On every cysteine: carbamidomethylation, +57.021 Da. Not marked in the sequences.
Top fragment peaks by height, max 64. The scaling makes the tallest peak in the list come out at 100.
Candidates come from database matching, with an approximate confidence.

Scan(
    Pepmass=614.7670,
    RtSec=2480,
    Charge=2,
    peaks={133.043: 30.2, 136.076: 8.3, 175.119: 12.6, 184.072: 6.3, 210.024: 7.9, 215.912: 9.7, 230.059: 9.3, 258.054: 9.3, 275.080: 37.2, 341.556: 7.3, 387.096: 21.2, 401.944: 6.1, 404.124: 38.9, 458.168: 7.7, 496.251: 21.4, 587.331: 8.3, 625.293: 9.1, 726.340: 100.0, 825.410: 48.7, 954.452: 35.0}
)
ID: CNEVTEYSAR
Confidence in the match: 0.99
Mods: only the fixed ones
Chemical formula: C49H77N15O20S
Calculated monoisotopic mass: 1227.5190 Da
Mass error: +0.4 ppm
Share of listed intensity explained: 86%
Backbone bonds with an ion: 6 of 9
From protein: UPF0577 protein KIAA1324-like (AWC38_SpisGene5271, A0A2B4SJ47)
Protein positions: 298-307
Protein's organism: Stylophora pistillata
Residues whose order the peaks leave open: C1-N2, Y7-A9
Annotation: y1 175.119 | y4 496.251 | y5 625.293 | y6 726.340 | y7 825.410 | y8 954.452 | b2 275.080 | b3 404.124 | b2-NH3 258.054 | b3-NH3 387.096 | a1 133.043 | Imm-Y 136.076

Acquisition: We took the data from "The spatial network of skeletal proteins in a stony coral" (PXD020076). The material is from Stylophora pistillata. The study maps spatial protein–protein interactions among the organic matrix proteins embedded in the skeleton of the stony coral Stylophora pistillata. Cleaned, powdered skeleton was chemically cross-linked with BS3, then decalcified in EDTA, giving EDTA-soluble and EDTA-insoluble protein fractions. Cross-linked peptides were identified by tandem mass spectrometry to build interaction networks. Experimental condition: material: skeleton (cleaned skeletal powder); treatment: BS3 cross-linking; extract: EDTA-soluble skeletal organic matrix. The proteins had been digested by trypsin. Instrument of acquisition: Q Exactive HF.